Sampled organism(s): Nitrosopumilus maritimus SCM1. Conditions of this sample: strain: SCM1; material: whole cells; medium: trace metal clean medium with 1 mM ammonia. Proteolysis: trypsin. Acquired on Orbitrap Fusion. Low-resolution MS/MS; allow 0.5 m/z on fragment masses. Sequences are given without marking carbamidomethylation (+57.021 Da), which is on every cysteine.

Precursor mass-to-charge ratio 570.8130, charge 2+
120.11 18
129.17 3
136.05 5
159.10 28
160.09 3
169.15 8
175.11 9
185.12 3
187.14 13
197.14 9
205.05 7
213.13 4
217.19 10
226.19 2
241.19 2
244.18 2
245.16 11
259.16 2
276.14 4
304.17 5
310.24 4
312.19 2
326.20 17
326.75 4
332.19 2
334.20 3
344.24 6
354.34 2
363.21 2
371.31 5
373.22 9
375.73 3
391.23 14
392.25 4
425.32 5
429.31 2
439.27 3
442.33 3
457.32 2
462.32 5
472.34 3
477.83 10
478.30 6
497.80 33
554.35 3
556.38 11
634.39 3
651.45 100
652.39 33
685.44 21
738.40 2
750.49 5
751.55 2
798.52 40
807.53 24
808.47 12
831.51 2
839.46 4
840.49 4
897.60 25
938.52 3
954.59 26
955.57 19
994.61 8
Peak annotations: y1 = 175.11 | y2 = 312.19 | y3 = 425.32 | y4 = 554.35 | y5 = 651.45 | y5++ = 326.20 | y6 = 750.49 | y6++ = 375.73 | y7 = 807.53 | y8 = 954.59 | y8++ = 477.83 | b2 = 187.14 | b3 = 334.20 | b4 = 391.23 | y5-NH3 = 634.39 | b2-H2O = 169.15 | b4-H2O = 373.22 | b5-H2O = 472.34 | a2 = 159.10 | a4 = 363.21 | a5 = 462.32 | a9 = 938.52 | F immonium = 120.11 | b4 iso1 = 392.25 | y5 iso1 = 652.39 | y6 iso1 = 751.55 | y7 iso1 = 808.47 | y8 iso1 = 955.57
Leading candidate: SVFGVPELHR, 0.99
Monoisotopic mass: 1139.6087 Da
Mass error: +2.4 ppm
Backbone bonds with an ion: 8 of 9
Organism: Nitrosopumilus maritimus
Observed mass: 1139.611 Da